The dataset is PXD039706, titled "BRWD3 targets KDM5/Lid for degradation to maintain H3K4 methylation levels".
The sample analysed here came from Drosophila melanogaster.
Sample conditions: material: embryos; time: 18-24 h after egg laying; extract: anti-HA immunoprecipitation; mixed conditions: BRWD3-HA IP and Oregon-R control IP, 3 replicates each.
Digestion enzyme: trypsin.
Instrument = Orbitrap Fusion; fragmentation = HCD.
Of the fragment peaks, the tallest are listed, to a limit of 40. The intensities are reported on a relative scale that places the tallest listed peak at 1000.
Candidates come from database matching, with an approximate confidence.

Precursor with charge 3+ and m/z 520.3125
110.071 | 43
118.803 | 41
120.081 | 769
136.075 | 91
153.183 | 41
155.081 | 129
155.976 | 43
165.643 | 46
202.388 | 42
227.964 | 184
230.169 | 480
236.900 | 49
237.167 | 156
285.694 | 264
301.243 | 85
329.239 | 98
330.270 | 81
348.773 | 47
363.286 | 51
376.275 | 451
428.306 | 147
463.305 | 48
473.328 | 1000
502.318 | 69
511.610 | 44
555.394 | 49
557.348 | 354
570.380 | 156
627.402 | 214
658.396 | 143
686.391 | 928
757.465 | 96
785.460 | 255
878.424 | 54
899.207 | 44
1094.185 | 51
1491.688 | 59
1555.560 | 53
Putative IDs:
1. (tmt)-VVEEVFGPPK(tmt) (prob. 0.99)
Molecular formula: C68[13C]8H121N13[15N]2O19
Monoisotopic mass: 1557.9172 Da
Error: -1.0 ppm
Intensity explained: 82%
Backbone bonds with an ion: 9 of 9
Measured neutral mass: 1557.916 Da
Explained peaks: 376.275: y(1); 473.328: y(2); 237.167: y(2)^2; 570.380: y(3); 285.694: y(3)^2; 627.402: y(4); 329.239: b(1); 428.306: b(2); 557.348: b(3); 686.391: b(4); 785.460: b(5); 301.243: a(1); 658.396: a(4); 757.465: a(5); 155.081: GP internal; 120.081: F immonium; 230.169: cleaved tag